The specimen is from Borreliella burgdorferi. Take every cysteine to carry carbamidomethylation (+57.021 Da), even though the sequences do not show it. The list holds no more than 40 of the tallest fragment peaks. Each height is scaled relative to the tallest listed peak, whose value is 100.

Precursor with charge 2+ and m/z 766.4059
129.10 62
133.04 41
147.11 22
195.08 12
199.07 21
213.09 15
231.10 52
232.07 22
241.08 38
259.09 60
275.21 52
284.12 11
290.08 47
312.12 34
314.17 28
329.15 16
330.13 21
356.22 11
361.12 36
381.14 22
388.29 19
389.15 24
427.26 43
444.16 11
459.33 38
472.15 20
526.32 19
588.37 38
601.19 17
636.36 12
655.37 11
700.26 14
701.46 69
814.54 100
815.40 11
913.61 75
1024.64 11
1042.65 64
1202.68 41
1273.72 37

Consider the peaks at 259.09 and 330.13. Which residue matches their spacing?
The separation is 71.04, consistent with alanine (A) at residue mass 71.04.

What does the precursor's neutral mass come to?
Taking the proton mass 1.00728 off the m/z and then multiplying by 2 gives 1530.797 Da.

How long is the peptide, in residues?
Residues: 13.

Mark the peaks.
147.11 y1+, 275.21 y2+, 388.29 y3+, 459.33 y4+, 588.37 y5+, 701.46 y6+, 814.54 y7+, 913.61 y8+, 1042.65 y9+, 1202.68 y10+, 1273.72 y11+, 259.09 b2+, 330.13 b3+, 129.10 y1-H2O+, 1024.64 y9-H2O+, 241.08 b2-H2O+, 312.12 b3-H2O+, 472.15 b4-H2O+, 601.19 b5-H2O+, 700.26 b6-H2O+, 231.10 a2+, 232.07 internal-AC, 290.08 internal-CE, 314.17 internal-IEA, 356.22 internal-IIE, 361.12 internal-EAC, 389.15 internal-CEV, 427.26 internal-IIEA, 133.04 Imm-C(cam)

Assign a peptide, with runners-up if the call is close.
EEACEVIIEAIKK
Conf.: near certain, 99%

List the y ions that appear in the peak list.
y1, y2, y3, y4, y5, y6, y7, y8, y9, y10 and y11.

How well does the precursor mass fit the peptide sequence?
Computed m/z 766.4054, giving +0.6 ppm error.

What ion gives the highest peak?
m/z 814.54 = y7+; the last 7 residues (IIEAIKK), charge 1+.

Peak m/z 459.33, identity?
The peak at m/z 459.33 is the ion y4+, which here means the last 4 residues (AIKK), charge 1+.